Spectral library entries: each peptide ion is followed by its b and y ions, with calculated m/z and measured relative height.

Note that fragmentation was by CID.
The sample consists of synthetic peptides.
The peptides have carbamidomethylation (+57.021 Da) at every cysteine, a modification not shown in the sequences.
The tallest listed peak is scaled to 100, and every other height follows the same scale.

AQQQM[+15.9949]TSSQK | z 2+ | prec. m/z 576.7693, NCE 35
200.1030 / 32 [b2]
275.1714 / 10 [y2]
362.2034 / 21 [y3]
449.2354 / 6 [y4]
477.2215 / 100 [y8++]
541.2507 / 26 [y9++]
550.2831 / 87 [y5]
603.2555 / 33 [b5]
697.3185 / 6 [y6]
791.3352 / 4 [b7]
825.3771 / 20 [y7]
953.4357 / 86 [y8]
1006.4258 / 5 [b9]

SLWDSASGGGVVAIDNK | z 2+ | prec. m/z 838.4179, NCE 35
261.1557 / 8 [y2]
376.1827 / 65 [y3]
387.2027 / 9 [b3]
408.2347 / 3 [y8++]
436.7455 / 1 [y9++]
465.2562 / 3 [y10++]
489.2667 / 37 [y4]
502.2296 / 10 [b4]
508.7722 / 5 [y11++]
544.2908 / 3 [y12++]
560.3038 / 100 [y5]
587.8068 / 1 [y13++]
589.2617 / 12 [b5]
645.3203 / 2 [y14++]
659.3723 / 58 [y6]
660.2988 / 36 [b6]
747.3308 / 23 [b7]
758.4407 / 12 [y7]
804.3522 / 51 [b8]
815.4622 / 28 [y8]
861.3737 / 8 [b9]
872.4836 / 31 [y9]
918.3952 / 8 [b10]
929.5051 / 58 [y10]
1016.5371 / 68 [y11]
1017.4636 / 65 [b11]
1087.5742 / 15 [y12]
1116.5320 / 67 [b12]
1174.6062 / 22 [y13]
1187.5691 / 26 [b13]
1289.6332 / 11 [y14]
1300.6532 / 73 [b14]
1415.6802 / 20 [b15]
1475.7125 / 1 [y15]
1529.7230 / 9 [b16]

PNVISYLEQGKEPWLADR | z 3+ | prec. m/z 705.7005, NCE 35
212.1030 / 9 [b2]
237.6372 / 1 [y4++]
290.1459 / 1 [y2]
311.1714 / 19 [b3]
361.1830 / 4 [y3]
379.2032 / 12 [y6++]
424.2554 / 5 [b4]
474.2671 / 5 [y4]
507.7720 / 1 [y8++]
511.2875 / 3 [b5]
536.2827 / 3 [y9++]
600.3120 / 8 [y10++]
660.3464 / 6 [y5]
664.8333 / 4 [y11++]
674.3508 / 11 [b6]
679.8512 / 12 [b12++]
721.3754 / 9 [y12++]
757.3992 / 22 [y6]
787.4349 / 4 [b7]
802.9070 / 19 [y13++]
821.4172 / 3 [b14++]
846.4230 / 84 [y14++]
877.9592 / 1 [b15++]
886.4418 / 14 [y7]
902.9650 / 100 [y15++]
913.4778 / 2 [b16++]
916.4775 / 4 [b8]
952.4993 / 70 [y16++]
970.9913 / 4 [b17++]
1009.5208 / 32 [y17++]
1014.5367 / 5 [y8]
1044.5360 / 4 [b9]
1071.5582 / 4 [y9]
1101.5575 / 2 [b10]
1199.6167 / 2 [y10]
1229.6525 / 1 [b11]
1328.6593 / 2 [y11]
1358.6951 / 3 [b12]
1441.7434 / 1 [y12]

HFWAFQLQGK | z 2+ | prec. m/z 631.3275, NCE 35
204.1343 / 3 [y2]
285.1346 / 44 [b2]
287.1714 / 2 [y5++]
332.1928 / 3 [y3]
345.1634 / 1 [b5++]
360.7056 / 1 [y6++]
396.2242 / 1 [y7++]
409.1927 / 1 [b6++]
445.2769 / 6 [y4]
465.7347 / 1 [b7++]
471.2139 / 10 [b3]
489.2638 / 1 [y8++]
542.2510 / 9 [b4]
558.2747 / 3 [b9++]
562.7980 / 4 [y9++]
573.3355 / 7 [y5]
689.3195 / 5 [b5]
720.4039 / 15 [y6]
791.4410 / 33 [y7]
817.3780 / 8 [b6]
930.4621 / 7 [b7]
977.5203 / 100 [y8]
1058.5206 / 9 [b8]
1115.5421 / 3 [b9]
1124.5887 / 21 [y9]

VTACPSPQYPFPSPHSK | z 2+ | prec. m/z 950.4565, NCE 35
272.1605 / 1 [b3]
371.2037 / 3 [y3]
432.1911 / 11 [b4]
448.7349 / 1 [y8++]
468.2565 / 15 [y4]
529.2439 / 2 [b5]
530.2665 / 2 [y9++]
555.2885 / 2 [y5]
616.2759 / 8 [b6]
642.8222 / 21 [y11++]
652.3413 / 34 [y6]
713.3287 / 2 [b7]
734.8646 / 46 [y13++]
799.4097 / 7 [y7]
814.8799 / 51 [y14++]
841.3873 / 9 [b8]
850.3985 / 29 [y15++]
877.4037 / 9 [b16++]
896.4625 / 100 [y8]
900.9223 / 12 [y16++]
1004.4506 / 16 [b9]
1059.5258 / 27 [y9]
1101.5034 / 3 [b10]
1187.5844 / 2 [y10]
1248.5718 / 23 [b11]
1284.6372 / 59 [y11]
1345.6245 / 1 [b12]
1371.6692 / 8 [y12]
1432.6566 / 8 [b13]
1468.7219 / 84 [y13]
1666.7682 / 3 [b15]
1699.7897 / 2 [y15]
1753.8003 / 2 [b16]